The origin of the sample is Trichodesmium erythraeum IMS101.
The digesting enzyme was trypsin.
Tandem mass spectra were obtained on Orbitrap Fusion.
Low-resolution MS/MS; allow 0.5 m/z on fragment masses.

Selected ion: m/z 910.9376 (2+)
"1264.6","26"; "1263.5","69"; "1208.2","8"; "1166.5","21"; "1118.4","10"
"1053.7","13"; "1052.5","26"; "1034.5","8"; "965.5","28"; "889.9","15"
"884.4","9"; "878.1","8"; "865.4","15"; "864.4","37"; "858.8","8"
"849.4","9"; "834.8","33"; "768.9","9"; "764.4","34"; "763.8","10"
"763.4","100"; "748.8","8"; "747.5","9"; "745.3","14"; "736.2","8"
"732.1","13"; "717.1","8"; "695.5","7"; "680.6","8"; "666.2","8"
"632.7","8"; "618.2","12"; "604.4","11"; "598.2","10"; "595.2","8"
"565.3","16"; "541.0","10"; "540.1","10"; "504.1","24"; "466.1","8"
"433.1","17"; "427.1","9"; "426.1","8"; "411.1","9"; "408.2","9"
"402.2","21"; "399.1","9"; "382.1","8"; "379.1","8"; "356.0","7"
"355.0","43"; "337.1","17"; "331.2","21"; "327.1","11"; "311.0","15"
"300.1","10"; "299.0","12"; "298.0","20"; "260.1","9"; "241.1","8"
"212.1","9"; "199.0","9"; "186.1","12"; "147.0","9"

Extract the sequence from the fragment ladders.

The precursor sits at m/z 910.9376 with charge 2+, so the neutral mass is 1819.861 Da.

y ions, from the C-terminus, starting at water plus a proton (19.018):
y1 147.0: +128.0 = K/Q
y2 260.1: +113.1 = L/I
y3 331.2: +71.1 = A
y4 402.2: +71.0 = A
y5 565.3: +163.1 = Y
y6 666.2: +100.9 = T
y7 763.4: +97.2 = P
y8 864.4: +101.0 = T
y9 965.5: +101.1 = T
y10 1052.5: +87.0 = S
y11 1166.5: +114.0 = N
y12 1263.5: +97.0 = P
From: last y ion; to: whole peptide (MH+); difference: 557.4 = a gap (residues unknown)

Reading, N- to C-terminus: [557.4 Da]PNSTTPTYAAL(K/Q) (unresolved stretches are given as masses). Leu and Ile weigh the same, so both are written L.

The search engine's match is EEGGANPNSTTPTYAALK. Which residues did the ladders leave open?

EEGGAN weighs 557.208, for the gap of 557.4.
Total: 1819.859 Da calculated, 1819.861 Da from the precursor.

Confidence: 0.99
Fragment matches:
ion	m/z
y1	147.0
b2-H2O	241.1
y2	260.1
b3-H2O	298.0
y3	331.2
b4-H2O	355.0
b4-H2O 13C	356.0
y4	402.2
b5-H2O	426.1
b6-H2O	540.1
y5	565.3
y6	666.2
y13-H2O^2+	680.6
y7	763.4
y8	864.4
y8 13C	865.4
y9	965.5
y10-H2O	1034.5
y10	1052.5
y10 13C	1053.7
y11	1166.5
y12	1263.5
y12 13C	1264.6